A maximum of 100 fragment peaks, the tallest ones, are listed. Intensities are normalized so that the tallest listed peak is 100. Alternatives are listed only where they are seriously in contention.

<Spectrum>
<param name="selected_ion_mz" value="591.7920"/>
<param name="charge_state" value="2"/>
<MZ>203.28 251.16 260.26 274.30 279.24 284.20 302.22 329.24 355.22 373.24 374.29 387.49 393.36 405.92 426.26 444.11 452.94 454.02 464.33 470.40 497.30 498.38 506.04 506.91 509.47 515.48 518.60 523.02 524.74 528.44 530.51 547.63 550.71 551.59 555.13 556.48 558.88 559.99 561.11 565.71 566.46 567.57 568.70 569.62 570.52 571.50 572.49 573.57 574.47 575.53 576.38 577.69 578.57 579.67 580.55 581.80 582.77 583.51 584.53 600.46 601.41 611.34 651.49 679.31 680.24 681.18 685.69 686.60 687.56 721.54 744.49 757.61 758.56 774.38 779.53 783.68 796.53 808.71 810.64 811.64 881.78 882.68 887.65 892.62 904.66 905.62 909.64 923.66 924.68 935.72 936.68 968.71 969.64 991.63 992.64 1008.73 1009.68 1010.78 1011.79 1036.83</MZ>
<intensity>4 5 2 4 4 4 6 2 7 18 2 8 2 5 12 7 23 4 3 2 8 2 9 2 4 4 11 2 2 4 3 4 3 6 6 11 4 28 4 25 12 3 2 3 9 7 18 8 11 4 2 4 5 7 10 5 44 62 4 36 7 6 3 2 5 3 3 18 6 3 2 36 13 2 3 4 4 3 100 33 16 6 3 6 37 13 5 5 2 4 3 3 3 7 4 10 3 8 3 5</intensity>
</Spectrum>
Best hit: FMM[Oxidation]ANGQLVR
Probability: 99%
Modified residues: oxidation on M3
Molecular formula: C50H83N15O14S2
Theoretical neutral mass: 1181.5685 Da
Share of listed intensity explained: 34%
Bond coverage: 9 of 9
Precursor neutral mass: 1181.569 Da
Fragment ions:
274.30: y2
279.24: b2
387.49: y3
426.26: b3
452.94: y8²⁺
497.30: b4
515.48: y4
518.60: y9²⁺
572.49: y5
573.57: y5 isotope
582.77: precursor-H2O²⁺
611.34: b5
686.60: y6
687.56: y6 isotope
757.61: y7
758.56: y7 isotope
779.53: b7-NH3
796.53: b7
892.62: b8-NH3
904.66: y8
905.62: y8 isotope
909.64: b8
991.63: b9-NH3
992.64: b9-NH3 isotope
1008.73: b9
1009.68: b9 isotope

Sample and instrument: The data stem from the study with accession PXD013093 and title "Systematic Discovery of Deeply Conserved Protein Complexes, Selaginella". The sample was sourced from Selaginella moellendorffii. Co-fractionation mass spectrometry of a native protein extract from the spike moss Selaginella moellendorffii to discover conserved protein complexes. One extract from green tissue was separated by size exclusion chromatography and by a triple-column ion exchange series, and each fraction was analysed by LC-MS/MS. Sample details: run type: fraction series; material: green tissue; extract: native protein extract, size exclusion chromatography; fraction: SEC fraction 26. The sample was digested using trypsin. The instrument in this experiment was Orbitrap Fusion Lumos. The fragment scans are low resolution (about ±0.5 m/z).